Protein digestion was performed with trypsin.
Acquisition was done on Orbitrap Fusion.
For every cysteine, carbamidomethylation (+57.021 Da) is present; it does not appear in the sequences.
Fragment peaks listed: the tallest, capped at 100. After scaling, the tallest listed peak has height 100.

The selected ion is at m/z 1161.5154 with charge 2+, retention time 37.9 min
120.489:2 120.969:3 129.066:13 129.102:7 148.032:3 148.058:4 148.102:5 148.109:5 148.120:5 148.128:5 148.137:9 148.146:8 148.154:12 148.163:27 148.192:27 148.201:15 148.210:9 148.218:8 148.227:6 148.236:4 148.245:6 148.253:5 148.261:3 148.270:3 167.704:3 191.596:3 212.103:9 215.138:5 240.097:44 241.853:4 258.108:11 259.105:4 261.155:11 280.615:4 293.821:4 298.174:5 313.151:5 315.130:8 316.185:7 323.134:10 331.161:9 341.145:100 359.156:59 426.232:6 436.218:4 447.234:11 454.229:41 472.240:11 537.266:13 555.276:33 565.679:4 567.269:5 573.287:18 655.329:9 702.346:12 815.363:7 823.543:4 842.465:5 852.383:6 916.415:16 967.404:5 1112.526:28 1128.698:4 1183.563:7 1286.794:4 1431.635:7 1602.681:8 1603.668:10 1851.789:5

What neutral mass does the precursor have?
The neutral mass is 2321.016 Da, from (m/z − 1.00728) × 2.

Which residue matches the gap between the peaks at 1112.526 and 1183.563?
It works out to 71.037, which fits alanine (A) (residue mass 71.037).

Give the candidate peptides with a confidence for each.
1. [+42.0106]-SQTLTFGDSCAPVTCHAWNK, 99%

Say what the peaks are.
mz,ion
341.145,b3-H2O
359.156,b3
240.097,b2-H2O
454.229,b4-H2O
555.276,b5-H2O
1112.526,y9
573.287,b5
916.415,y7
702.346,b6-H2O
447.234,y3
261.155,y2
472.240,b4
258.108,b2
655.329,y5
331.161,a3
1602.681,y14
815.363,y6
129.102,y1-H2O
316.185,internal TLT
1183.563,y10
298.174,internal PVT
215.138,internal TL

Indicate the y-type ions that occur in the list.
y2, y3, y5, y6, y7, y9, y10 and y14.